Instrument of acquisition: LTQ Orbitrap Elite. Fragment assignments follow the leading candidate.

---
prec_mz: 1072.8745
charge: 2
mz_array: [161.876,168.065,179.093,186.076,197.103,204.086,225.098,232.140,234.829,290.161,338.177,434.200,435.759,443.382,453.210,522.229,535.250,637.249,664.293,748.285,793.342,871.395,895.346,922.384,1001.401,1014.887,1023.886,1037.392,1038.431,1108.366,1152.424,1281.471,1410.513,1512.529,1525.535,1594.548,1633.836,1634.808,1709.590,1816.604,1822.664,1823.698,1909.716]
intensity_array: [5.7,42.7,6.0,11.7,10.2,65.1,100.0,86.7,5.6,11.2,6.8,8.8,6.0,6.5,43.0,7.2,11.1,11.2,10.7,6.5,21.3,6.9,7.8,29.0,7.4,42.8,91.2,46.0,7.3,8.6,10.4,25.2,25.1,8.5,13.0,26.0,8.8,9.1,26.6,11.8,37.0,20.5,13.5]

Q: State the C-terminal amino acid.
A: Arginine, R.

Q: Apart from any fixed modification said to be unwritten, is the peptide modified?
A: Yes. To report: phosphorylation on S5.

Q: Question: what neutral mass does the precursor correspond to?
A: Taking the proton mass 1.00728 off the m/z and then multiplying by 2 gives 2143.734 Da.

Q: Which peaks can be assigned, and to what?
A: 197.103 is a2; 225.098 is b2; 232.140 is y2; 338.177 is b3; 434.200 is y4; 453.210 is b4; 522.229 is b5-H3PO4; 535.250 is y5; 637.249 is b6-H3PO4; 664.293 is y6; 793.342 is y7; 895.346 is b8-H3PO4; 922.384 is y8; 1023.886 is parent-H3PO4²⁺; 1037.392 is y9; 1108.366 is b9; 1152.424 is y10; 1281.471 is y11; 1410.513 is y12; 1512.529 is b13-H3PO4; 1525.535 is y13; 1594.548 is y14-H3PO4; 1709.590 is y15-H3PO4; 1822.664 is y16-H3PO4; 1909.716 is y17-H3PO4

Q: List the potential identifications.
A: HSLDS[+79.9663]DEEDDEEETSDGR (0.99)

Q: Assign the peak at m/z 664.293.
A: The peak at m/z 664.293 is the ion y6, which here means the last 6 residues (ETSDGR), charge 1+.

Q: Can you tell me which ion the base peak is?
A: m/z 225.098 is identified as b2, representing the first 2 residues (HS), charge 1+.

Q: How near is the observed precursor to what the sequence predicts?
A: Error in ppm: +0.3 (calculated m/z 1072.8742).